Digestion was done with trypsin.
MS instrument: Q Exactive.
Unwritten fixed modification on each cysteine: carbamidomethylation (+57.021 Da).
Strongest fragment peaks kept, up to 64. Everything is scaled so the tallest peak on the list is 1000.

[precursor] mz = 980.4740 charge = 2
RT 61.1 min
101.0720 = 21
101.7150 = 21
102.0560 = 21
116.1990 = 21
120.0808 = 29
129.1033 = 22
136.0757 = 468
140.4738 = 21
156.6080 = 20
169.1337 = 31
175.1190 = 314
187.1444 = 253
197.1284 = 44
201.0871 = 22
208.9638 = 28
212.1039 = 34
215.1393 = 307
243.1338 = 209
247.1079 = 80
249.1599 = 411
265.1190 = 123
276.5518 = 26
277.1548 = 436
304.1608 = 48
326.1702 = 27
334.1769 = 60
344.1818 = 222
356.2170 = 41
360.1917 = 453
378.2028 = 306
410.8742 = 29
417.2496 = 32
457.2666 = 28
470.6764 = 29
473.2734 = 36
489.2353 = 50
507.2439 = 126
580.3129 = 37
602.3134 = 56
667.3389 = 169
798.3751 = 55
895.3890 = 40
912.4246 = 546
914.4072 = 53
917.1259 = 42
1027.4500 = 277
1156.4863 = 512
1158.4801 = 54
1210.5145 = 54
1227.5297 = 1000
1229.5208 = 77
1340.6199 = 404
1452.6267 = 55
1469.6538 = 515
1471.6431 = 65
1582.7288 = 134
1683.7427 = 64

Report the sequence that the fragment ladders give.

A neutral mass of 1958.933 Da follows from the precursor at m/z 980.4740 with charge 2+.

From a start of water plus a proton (19.018), the y ions read from the C-terminal end:
y1 175.1190: +156.1012 = R
y2 304.1608: +129.0418 = E
y3 417.2496: +113.0888 = L/I
y4 580.3129: +163.0633 = Y
y5 667.3389: +87.0260 = S
y6 798.3751: +131.0362 = M
y7 912.4246: +114.0495 = N
y8 1027.4500: +115.0254 = D
y9 1156.4863: +129.0363 = E
y10 1227.5297: +71.0434 = A
y11 1340.6199: +113.0902 = L/I
y12 1469.6538: +129.0339 = E
y13 1582.7288: +113.0750 = L/I
MH+ - last y ion: 377.21 = a gap (residues unknown)

The b-ion series, read from the N-terminus, with a start of 1.007 (one proton):
b2 277.1548: +276.1475 = possibly L/I + Y (order not shown)
b3 378.2028: +101.0480 = T

Sequence with mass gaps: [276.1475]TLELAEDNMSYLER. L stands for leucine or isoleucine, which have the same mass.

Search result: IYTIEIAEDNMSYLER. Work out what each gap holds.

276.1475: IY, 276.147 by calculation
Its calculated mass is 1958.930 Da, and the precursor gives 1958.933.

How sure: almost certain
Peak labels: immonium E = 102.06, immonium Y = 136.08, y1 = 175.12, internal TI-CO = 187.14, internal TI-H2O = 197.13, internal AE = 201.09, internal TI = 215.14, internal IE = 243.13, internal YT-H2O = 247.11, a2 = 249.16, internal YT = 265.12, b2 = 277.15, y2 = 304.16, internal TIE-H2O = 326.17, internal TIE = 344.18, internal IEI = 356.22, b3-H2O = 360.19, b3 = 378.20, y3 = 417.25, internal TIEI = 457.27, b4-H2O = 473.27, internal YTIE = 507.24, y4 = 580.31, b5-H2O = 602.31, y5 = 667.34, y6 = 798.38, y7-NH3 = 895.39, y7 = 912.42, y8 = 1027.45, y9 = 1156.49, y10-NH3 = 1210.51, y10 = 1227.53, y11 = 1340.62, y12-NH3 = 1452.63, y12 = 1469.65, y13 = 1582.73